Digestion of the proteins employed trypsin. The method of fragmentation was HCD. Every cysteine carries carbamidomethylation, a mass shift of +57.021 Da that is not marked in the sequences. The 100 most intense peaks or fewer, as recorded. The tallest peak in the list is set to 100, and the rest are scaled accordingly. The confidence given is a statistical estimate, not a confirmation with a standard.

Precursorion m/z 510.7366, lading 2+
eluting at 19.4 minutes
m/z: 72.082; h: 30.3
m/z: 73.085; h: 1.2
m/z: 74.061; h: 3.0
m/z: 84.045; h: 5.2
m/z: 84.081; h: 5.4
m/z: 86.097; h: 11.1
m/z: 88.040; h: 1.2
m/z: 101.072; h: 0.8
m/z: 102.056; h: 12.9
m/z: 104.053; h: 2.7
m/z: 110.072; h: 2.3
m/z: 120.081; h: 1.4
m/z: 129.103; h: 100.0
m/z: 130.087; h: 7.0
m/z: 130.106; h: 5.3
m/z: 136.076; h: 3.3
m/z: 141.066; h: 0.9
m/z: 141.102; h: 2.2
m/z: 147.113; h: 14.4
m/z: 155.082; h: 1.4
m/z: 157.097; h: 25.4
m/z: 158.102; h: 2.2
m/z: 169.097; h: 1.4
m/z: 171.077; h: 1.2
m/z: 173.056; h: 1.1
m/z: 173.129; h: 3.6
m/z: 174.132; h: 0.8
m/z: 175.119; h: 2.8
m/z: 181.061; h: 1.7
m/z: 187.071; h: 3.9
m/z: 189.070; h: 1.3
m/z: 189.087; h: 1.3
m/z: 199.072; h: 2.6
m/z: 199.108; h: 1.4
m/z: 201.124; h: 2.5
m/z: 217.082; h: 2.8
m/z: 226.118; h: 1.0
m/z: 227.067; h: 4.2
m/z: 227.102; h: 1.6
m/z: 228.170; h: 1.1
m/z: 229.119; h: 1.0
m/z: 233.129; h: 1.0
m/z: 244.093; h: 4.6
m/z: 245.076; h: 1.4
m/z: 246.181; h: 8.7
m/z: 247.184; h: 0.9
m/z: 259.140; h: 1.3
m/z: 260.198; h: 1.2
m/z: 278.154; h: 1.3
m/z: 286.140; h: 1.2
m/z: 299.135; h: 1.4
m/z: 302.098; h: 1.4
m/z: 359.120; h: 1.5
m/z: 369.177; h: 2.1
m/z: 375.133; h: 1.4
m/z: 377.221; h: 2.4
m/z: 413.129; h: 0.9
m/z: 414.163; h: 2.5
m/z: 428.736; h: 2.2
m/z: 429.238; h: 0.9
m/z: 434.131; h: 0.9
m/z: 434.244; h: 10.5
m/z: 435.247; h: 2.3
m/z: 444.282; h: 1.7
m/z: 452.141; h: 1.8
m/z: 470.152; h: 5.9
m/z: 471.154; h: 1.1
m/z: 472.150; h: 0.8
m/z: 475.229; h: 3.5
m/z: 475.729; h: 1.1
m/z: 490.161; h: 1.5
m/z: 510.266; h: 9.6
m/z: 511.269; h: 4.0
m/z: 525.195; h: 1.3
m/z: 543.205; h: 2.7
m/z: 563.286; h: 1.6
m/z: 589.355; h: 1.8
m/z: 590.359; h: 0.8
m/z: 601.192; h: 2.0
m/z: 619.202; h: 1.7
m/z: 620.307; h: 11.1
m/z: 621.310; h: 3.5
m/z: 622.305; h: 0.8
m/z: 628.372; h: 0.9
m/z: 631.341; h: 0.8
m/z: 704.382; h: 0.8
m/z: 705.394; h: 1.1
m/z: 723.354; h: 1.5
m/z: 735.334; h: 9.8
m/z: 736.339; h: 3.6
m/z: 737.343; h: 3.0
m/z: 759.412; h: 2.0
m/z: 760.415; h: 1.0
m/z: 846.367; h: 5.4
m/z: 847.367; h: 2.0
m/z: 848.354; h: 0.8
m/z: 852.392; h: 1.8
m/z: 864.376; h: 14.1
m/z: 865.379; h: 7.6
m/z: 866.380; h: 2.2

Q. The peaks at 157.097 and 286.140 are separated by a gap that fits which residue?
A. The observed gap, 129.043, agrees with the residue mass of glutamate (E), 129.043.

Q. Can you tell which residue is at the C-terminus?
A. Residue: lysine (K).

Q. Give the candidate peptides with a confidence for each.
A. GVEDGEGMVK [0.99]

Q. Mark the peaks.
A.
72.082 immonium V
73.085 immonium V isotope
84.045 immonium E-H2O
84.081 immonium K-NH3
88.040 immonium D
102.056 immonium E
104.053 immonium M
129.103 a2
130.087 y1-NH3
130.106 a2 isotope
147.113 y1
157.097 b2
158.102 b2 isotope
173.056 int DG
187.071 int GE
189.070 int GM
201.124 int VE-CO
217.082 int ED-CO
227.067 int ED-H2O
228.170 y2-H2O
229.119 int VE
244.093 int GEG
245.076 int ED
246.181 y2
247.184 y2 isotope
286.140 b3
302.098 int EDG
359.120 int DGEG
375.133 int GEGM
377.221 y3
434.244 y4
435.247 y4 isotope
563.286 y5
620.307 y6
621.310 y6 isotope
735.334 y7
736.339 y7 isotope
737.343 y7 2nd isotope
846.367 y8-H2O
847.367 y8-H2O isotope
864.376 y8
865.379 y8 isotope
866.380 y8 2nd isotope

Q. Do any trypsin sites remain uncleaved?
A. No missed sites.

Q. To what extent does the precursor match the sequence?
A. The calculated value is m/z 510.7370, and the resulting error is -0.7 ppm.

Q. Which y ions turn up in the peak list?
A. y1, y2, y3, y4, y5, y6, y7 and y8.

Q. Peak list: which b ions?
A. b2 and b3.